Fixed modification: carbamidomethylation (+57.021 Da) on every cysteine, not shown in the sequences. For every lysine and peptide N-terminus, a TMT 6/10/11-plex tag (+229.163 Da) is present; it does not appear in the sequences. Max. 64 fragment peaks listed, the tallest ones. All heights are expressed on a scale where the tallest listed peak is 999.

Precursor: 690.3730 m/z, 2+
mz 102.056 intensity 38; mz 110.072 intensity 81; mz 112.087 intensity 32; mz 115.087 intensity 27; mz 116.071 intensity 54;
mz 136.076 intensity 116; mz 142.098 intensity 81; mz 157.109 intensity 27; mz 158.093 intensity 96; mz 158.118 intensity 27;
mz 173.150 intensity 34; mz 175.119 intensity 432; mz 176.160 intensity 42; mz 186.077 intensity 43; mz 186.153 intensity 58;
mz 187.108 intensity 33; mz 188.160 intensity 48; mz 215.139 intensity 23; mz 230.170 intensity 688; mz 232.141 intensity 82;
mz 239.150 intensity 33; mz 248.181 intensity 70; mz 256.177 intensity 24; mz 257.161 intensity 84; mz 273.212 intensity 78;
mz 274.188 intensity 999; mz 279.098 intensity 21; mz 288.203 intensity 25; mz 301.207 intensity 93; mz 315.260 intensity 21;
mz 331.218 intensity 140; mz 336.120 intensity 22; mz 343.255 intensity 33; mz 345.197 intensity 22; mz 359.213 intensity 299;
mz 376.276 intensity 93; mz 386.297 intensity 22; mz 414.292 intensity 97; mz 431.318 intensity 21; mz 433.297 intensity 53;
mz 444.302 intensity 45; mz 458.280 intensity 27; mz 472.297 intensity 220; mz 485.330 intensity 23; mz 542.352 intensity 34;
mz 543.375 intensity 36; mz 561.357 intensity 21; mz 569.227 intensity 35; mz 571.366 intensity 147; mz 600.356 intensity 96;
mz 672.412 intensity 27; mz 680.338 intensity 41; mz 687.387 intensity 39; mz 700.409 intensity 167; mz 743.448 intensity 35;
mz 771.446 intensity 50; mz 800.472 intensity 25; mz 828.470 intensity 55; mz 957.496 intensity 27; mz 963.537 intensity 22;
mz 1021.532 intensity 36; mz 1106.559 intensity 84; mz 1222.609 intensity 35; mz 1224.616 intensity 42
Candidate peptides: {"ELVEAGYDVR": "secure"}
Modifications: only the fixed ones
Theoretical neutral mass: 1378.7295 Da
Precursor error: +1.4 ppm
Intensity explained: 70%
Cleavages seen: 8 of 9
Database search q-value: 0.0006
Order not shown by the fragments: Y7-D8
Labelled peaks: imm(E) (102.056) | imm(R-NH3) (112.087) | imm(Y) (136.076) | y1-H2O (157.109) | y1-NH3 (158.093) | y1 (175.119) | intact tag (230.170) | y2-H2O (256.177) | y2-NH3 (257.161) | y2 (274.188) | int YD (279.098) | a1 (331.218) | int GYD (336.120) | b1 (359.213) | a2 (444.302) | b2 (472.297) | a3 (543.375) | b3 (571.366) | a4 (672.412) | y6 (680.338) | b4 (700.409) | a5 (743.448) | b5 (771.446) | a6 (800.472) | b6 (828.470) | y9 (1021.532) | b8 (1106.559)

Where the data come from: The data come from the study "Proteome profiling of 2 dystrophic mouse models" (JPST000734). In terms of species, the sample is from Mus musculus. Conditions of this sample: strain: C57BL/6 background; material: tibialis anterior muscle; health: mixed: healthy and Duchenne muscular dystrophy models; time: 80 weeks of age; multiplexed genotypes: wild type, mdx, mdx52 (3 mice each); fraction: IEF fraction 23. The digestion used trypsin. Mass spectrometer Q Exactive, fragmentation HCD.